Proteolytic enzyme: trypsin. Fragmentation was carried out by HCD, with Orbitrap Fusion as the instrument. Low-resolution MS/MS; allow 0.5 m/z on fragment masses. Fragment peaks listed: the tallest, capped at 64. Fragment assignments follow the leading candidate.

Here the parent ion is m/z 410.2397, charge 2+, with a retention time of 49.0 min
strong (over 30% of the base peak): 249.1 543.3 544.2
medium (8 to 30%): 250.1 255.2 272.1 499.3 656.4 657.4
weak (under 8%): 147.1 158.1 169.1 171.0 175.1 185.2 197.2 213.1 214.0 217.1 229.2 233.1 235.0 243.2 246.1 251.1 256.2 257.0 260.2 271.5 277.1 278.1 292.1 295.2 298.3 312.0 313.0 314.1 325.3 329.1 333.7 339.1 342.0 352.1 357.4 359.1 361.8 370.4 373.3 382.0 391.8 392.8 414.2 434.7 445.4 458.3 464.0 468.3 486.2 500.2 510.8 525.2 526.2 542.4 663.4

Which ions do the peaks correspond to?
  175.1 y1
  272.1 y2
  373.3 y3
  486.2 y4
  543.3 y5
  656.4 y6
  277.1 b2
  255.2 y2-NH3
  468.3 y4-H2O
  249.1 a2
  544.2 y5 iso1
  657.4 y6 iso1

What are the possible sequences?
YLGLTPR [99%]

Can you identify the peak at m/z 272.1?
Peak m/z 272.1 -> y2: the last 2 residues (PR), charge 1+.